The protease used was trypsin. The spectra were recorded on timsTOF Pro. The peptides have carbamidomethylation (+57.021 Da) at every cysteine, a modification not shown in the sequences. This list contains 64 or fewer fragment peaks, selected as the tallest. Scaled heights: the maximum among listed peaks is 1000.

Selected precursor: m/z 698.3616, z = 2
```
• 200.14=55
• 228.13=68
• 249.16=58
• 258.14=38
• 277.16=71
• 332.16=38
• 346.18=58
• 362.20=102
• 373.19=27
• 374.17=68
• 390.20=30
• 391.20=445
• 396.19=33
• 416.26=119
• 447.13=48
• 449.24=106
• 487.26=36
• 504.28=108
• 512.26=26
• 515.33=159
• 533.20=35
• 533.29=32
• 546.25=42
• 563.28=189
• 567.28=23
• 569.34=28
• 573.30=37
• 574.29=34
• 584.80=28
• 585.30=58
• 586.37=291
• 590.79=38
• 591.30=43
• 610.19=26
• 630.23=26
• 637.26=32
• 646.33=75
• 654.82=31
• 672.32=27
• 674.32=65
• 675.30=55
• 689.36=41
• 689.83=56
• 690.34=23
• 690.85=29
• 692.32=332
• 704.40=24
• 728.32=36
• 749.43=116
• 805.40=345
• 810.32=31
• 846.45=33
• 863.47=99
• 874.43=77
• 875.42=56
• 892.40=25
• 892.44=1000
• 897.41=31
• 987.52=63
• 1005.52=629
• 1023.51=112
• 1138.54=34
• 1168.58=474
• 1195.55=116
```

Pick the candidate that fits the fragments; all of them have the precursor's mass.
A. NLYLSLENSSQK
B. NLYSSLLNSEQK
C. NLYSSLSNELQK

A fits best. In terms of matched b and y ions, the counts are 13 for A, 5 for B and 5 for C.

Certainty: firm, 99%
Ion assignments: 200.14 = a(2) | 228.13 = b(2) | 249.16 = LY-CO internal | 258.14 = y(2)-NH3 | 277.16 = LY internal | 362.20 = y(3) | 373.19 = b(3)-H2O | 374.17 = b(3)-NH3 | 391.20 = b(3) | 449.24 = y(4) | 487.26 = b(4)-NH3 | 504.28 = b(4) | 546.25 = y(5)-NH3 | 563.28 = y(5) | 573.30 = b(5)-H2O | 574.29 = b(5)-NH3 | 584.80 = y(10)++ | 674.32 = y(6)-H2O | 675.30 = y(6)-NH3 | 689.36 = parent-H2O++ | 692.32 = y(6) | 704.40 = b(6) | 805.40 = y(7) | 874.43 = y(8)-H2O | 875.42 = y(8)-NH3 | 892.44 = y(8) | 987.52 = y(9)-H2O | 1005.52 = y(9) | 1168.58 = y(10)
Probable co-eluting peptide: SLGDCNYAVQLR/2 at m/z 698.34, with 416.26 = y(3) | 515.33 = y(4) | 533.20 = b(5) | 586.37 = y(5) | 749.43 = y(6) | 863.47 = y(7) | 1023.51 = y(8) | 1138.54 = y(9) | 1195.55 = y(10)